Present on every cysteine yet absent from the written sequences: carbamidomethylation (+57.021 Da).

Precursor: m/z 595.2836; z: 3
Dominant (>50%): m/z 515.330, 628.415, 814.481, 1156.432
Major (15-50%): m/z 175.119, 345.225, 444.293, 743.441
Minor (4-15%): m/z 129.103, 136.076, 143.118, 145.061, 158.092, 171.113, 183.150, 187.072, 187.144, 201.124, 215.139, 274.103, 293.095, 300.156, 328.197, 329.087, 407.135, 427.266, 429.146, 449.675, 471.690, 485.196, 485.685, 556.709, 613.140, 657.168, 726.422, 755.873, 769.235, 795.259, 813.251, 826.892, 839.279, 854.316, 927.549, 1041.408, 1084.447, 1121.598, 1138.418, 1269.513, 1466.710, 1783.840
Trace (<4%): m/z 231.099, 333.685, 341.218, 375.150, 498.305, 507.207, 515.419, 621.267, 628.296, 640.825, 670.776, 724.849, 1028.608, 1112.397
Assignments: 143.118 -> internal-AV-CO, 145.061 -> b_2, 158.092 -> y_1-NH3, 171.113 -> internal-AV, 175.119 -> y_1, 187.072 -> internal-GE, 187.144 -> internal-TI-CO, 201.124 -> internal-VT, 215.139 -> internal-TI, 231.099 -> internal-ET, 274.103 -> b_3, 300.156 -> internal-IAD, 328.197 -> y_3-NH3, 341.218 -> internal-IAVG, 345.225 -> y_3, 375.150 -> b_4, 427.266 -> y_4-NH3, 444.293 -> y_4, 498.305 -> y_5-NH3, 515.330 -> y_5, 628.415 -> y_6, 640.825 -> y_12++, 657.168 -> b_6, 726.422 -> y_7-NH3, 743.441 -> y_7, 755.873 -> y_14++, 814.481 -> y_8, 839.279 -> b_8-H2O, 1028.608 -> y_10, 1041.408 -> b_10, 1138.418 -> b_11-H2O, 1156.432 -> b_11, 1269.513 -> b_12, 1783.840 -> precursor
First choice: SGETEDVTIADIAVGLR with a calcium ion in place of two protons (+37.947 Da); the site is not settled 0.90
Organism: Verticillium dahliae

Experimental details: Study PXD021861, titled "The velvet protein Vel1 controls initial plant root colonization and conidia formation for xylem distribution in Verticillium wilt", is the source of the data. This one is from Verticillium dahliae JR2. Conditions of this sample: strain: JR2; material: mycelium; medium: potato dextrose medium; time: 72 h growth; extract: GFP-Trap affinity pull-down. Proteolysis: trypsin. Note that the instrument was Q Exactive HF. Note that fragments of known charge are reported as if singly charged.